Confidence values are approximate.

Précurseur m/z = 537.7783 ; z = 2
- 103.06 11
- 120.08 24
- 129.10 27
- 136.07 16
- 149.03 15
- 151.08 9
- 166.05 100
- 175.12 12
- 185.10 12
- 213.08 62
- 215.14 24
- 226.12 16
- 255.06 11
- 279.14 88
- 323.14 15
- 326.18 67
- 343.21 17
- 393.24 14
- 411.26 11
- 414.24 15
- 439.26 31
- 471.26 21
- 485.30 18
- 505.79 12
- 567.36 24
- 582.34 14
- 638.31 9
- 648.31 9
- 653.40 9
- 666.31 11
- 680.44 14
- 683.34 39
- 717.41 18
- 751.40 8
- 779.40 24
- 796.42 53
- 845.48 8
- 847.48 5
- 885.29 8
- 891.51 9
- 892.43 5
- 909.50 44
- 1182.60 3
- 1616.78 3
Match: DNKPDLILM(+15.99) (98%)
Mods: oxidation on M9
Calculated mass: 1073.5427 Da
Error: -0.6 ppm
Explained intensity: 47%
Cleavages seen: 4 of 8
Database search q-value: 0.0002
Measured neutral mass: 1073.542 Da
Residues whose order the peaks leave open: D1-N2, K3-L6
Identified fragments:
166.05  y1
215.14  y2-64
279.14  y2
414.24  y7-18(2+)
439.26  int(PDLI)
471.26  y8-18(2+)
666.31  b6-17
683.34  b6
779.40  b7-17
796.42  b7
845.48  y7
909.50  b8

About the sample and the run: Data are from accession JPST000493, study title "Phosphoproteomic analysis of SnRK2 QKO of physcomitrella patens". Sample details: organism: Physcomitrella patens. The protease used was trypsin. Instrument of acquisition: TripleTOF 5600.